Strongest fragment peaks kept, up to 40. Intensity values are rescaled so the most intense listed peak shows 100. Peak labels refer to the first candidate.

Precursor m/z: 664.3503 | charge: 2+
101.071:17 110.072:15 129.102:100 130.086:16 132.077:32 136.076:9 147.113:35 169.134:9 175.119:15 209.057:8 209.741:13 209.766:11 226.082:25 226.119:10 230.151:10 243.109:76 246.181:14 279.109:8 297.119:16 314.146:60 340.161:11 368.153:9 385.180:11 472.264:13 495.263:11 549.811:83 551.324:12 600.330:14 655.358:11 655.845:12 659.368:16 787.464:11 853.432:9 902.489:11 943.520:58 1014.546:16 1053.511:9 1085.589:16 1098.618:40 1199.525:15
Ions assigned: immonium Q = 101.071, y1-H2O = 129.102, y1-NH3 = 130.086, y1 = 147.113, b2-NH3 = 226.082, int PQ = 226.119, b2 = 243.109, b3-NH3 = 297.119, b3 = 314.146, int PQN = 340.161, b4-NH3 = 368.153, b4 = 385.180, y9^2 = 472.264, y9 = 943.520, y11 = 1085.589
Best candidate: NQAAPQNSTVVAK - highly likely, 90%
Modified residues: none; Elemental formula: C55H94N18O20; Theoretical neutral mass: 1326.6892 Da; Precursor mass error: -2.4 ppm; Backbone bonds with an ion: 4 of 12; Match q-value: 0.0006; Stretches of unproven order: N1-Q2, P5-A12

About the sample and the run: Protease for the digest: trypsin. The instrument used was Q Exactive HF.